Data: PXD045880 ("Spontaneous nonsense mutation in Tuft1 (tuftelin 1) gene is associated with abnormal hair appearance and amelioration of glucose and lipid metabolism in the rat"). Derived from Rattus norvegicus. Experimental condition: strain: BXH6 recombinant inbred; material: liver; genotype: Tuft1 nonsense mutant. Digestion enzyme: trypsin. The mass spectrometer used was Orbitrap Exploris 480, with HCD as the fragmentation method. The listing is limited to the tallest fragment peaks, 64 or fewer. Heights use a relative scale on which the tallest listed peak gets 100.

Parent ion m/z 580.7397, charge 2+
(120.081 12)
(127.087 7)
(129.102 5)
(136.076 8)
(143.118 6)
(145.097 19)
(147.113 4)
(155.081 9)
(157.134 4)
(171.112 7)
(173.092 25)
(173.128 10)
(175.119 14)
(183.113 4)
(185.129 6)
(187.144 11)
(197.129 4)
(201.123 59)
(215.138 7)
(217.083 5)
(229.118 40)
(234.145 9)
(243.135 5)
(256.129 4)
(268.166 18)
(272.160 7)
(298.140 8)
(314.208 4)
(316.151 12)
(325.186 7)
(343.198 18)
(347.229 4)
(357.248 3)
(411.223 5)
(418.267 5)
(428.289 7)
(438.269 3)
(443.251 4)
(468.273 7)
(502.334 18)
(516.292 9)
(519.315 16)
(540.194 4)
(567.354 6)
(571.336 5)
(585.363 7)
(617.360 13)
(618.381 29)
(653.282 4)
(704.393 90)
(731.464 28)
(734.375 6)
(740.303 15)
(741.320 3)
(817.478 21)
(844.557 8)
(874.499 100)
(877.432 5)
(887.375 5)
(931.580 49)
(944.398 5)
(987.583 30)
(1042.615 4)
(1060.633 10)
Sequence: TDGFSLDTC(mmts)R, 0.90
Modifications: methylthio (MMTS) blocking on C9
Molecular formula: C46H73N13O18S2
Calculated monoisotopic mass: 1159.4638 Da
Precursor error: +0.9 ppm
Share of listed intensity explained: 7%
Bond coverage: 6 of 9
Protein's organism: Rattus norvegicus
Order not fixed by the main ion series: T1-D2, D7-C9
Fragment ions: {"y1": 175.119, "y4": 540.194, "y5": 653.282, "y6": 740.303, "y7": 887.375, "y8": 944.398, "b2": 217.083, "imm F": 120.081}
Probable co-eluting peptide: VESLLVTAISK (2+, m/z 580.35): y1 147.113, b2 229.118, y2 234.145, b3 316.151, y3 347.229, y4 418.267, y5 519.315, y6 618.381, y7 731.464, y8 844.557, y9 931.580, y10 1060.633